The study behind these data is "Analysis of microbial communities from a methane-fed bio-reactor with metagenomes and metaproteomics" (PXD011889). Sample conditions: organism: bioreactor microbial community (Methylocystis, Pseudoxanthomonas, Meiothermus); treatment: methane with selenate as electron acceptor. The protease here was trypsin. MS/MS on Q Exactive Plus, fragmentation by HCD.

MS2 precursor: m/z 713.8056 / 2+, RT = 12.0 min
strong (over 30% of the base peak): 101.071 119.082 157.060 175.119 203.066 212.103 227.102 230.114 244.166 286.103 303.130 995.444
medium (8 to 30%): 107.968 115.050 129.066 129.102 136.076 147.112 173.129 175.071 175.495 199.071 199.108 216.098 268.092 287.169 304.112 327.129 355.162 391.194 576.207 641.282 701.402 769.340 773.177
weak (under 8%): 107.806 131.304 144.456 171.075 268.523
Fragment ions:
y1 175.12
y3 391.19
y5 641.28
y6 769.34
y8 995.44
b2 203.07
b3 304.11
b3-H2O 286.10
a2 175.07
internal QPE 355.16
immonium Q 101.07
immonium Y 136.08
Peptide: SDTQPEQSYSER
Confidence: 99%
Competing matches: none
Intensity explained: 46%
Cleavages seen: 7 of 11
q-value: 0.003
Neutral mass: 1425.597 Da
Residues whose order the peaks leave open: S1-D2, P5-E6, S8-Y9, S10-E11